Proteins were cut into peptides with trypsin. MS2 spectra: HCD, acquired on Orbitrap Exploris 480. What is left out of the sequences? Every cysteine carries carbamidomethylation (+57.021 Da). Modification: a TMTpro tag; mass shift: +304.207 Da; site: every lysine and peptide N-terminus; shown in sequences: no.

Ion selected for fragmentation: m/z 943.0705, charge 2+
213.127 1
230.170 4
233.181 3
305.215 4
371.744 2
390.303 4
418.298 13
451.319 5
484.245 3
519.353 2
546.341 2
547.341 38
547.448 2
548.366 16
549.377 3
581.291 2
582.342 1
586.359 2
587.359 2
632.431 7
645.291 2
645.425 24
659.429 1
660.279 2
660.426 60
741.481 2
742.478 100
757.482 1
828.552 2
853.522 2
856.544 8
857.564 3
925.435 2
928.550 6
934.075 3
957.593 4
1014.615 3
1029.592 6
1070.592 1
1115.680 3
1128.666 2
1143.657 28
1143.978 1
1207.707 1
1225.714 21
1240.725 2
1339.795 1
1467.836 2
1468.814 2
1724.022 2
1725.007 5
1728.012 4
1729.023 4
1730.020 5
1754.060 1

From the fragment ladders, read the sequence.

The precursor ion at m/z 943.0705 carries charge 2+, so its neutral mass is 1884.126 Da.

y ladder, starting at 19.018 for water plus a proton, read from the C-terminus:
y1 451.319: +432.301 = K(+304.21)
y3 645.425: +194.106 = perhaps P + P
y4 742.478: +97.053 = P
y ion 928.550: +186.072 = a gap (could be W, or A + D, or E + G, in either order)
y ion 1128.666: +200.116 = a gap (could be L/I + S, or T + V, in either order)
y ion 1225.714: +97.048 = P
y ion 1467.836: +242.122 = a gap (could be E + L/I, in either order)
Intact peptide (MH+) less the final y ion: 417.30 = L/I with the terminal +304.21

b ions: N-terminus first, starting mass one proton (1.007):
b1 418.298: +417.291 = L/I with the terminal +304.21
b2 547.341: +129.043 = E
b3 660.426: +113.085 = L/I
b4 757.482: +97.056 = P
b6 957.593: +200.111 = a gap (could be L/I + S, or T + V, in either order)
b7 1014.615: +57.022 = G
b8 1143.657: +129.042 = E

Putting the steps together: LELP<200.111>GEP<194.106>K. This is not a full sequence. L is written for L/I.

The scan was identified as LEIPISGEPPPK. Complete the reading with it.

- IS: calculated 200.116, observed 200.111
- PP: calculated 194.106, observed 194.106
Total: 1884.122 Da calculated, 1884.126 Da from the precursor.

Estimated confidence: high
Identified fragments: 742.478 is y4, 660.426 is b3, 547.341 is b2, 1143.657 is b8, 645.425 is y3, 1225.714 is y9, 418.298 is b1, 632.431 is a3, 928.550 is y6, 451.319 is y1, 957.593 is b6, 305.215 is intact tag, 390.303 is a1, 484.245 is internal PISGE, 1014.615 is b7, 1128.666 is y8, 581.291 is internal PISGEP, 1467.836 is y11, 1207.707 is y9-H2O, 757.482 is b4